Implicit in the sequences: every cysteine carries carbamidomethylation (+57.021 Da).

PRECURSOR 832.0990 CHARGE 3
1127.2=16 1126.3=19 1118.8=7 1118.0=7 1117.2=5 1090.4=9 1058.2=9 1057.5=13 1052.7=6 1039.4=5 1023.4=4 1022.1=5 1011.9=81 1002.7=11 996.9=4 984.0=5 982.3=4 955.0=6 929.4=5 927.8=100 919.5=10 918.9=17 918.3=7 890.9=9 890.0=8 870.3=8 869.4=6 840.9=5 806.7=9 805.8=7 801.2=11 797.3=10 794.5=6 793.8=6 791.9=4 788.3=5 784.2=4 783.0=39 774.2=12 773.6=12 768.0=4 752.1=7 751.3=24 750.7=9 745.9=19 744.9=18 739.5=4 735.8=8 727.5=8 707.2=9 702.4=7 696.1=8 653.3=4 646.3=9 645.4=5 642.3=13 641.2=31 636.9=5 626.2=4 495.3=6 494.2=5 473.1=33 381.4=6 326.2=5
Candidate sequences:
#1 DKHASFEPIKKEKESVPAPDLE - probable, 90%
Theoretical neutral mass: 2493.2751 Da
Precursor mass error: +0.0 ppm
Taxon: Schizosaccharomyces pombe
Measured neutral mass: 2493.275 Da
Order taken from the database: D1-K2, S5-P8, K10-V16, P17-A18, D20-E22
What each peak is: y4 473.1, y6 +PA 641.2, y13(2+) 735.8, y14(2+) +I 791.9, y18(2+) 1022.1, y19(2+) +A 1057.5, y20(2+) +H 1126.3, y20(3+) 751.3, b16(2+) 927.8, b18(2+) +PA 1011.9, b19(3+) +P 707.2, b7-H2O 797.3, b18-H2O(2+) 1002.7, b21(3+) or y14-H2O(2+) 783.0, y6 isotope 642.3

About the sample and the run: The material is from Schizosaccharomyces pombe OY26. Recorded for this sample: strain: oy26; material: whole cell lysate; extract: in-gel digest with AspN. Digest: Asp-N. Precursors were fragmented using CID; instrument: LTQ Orbitrap Elite. The fragment scans are low resolution (about ±0.5 m/z).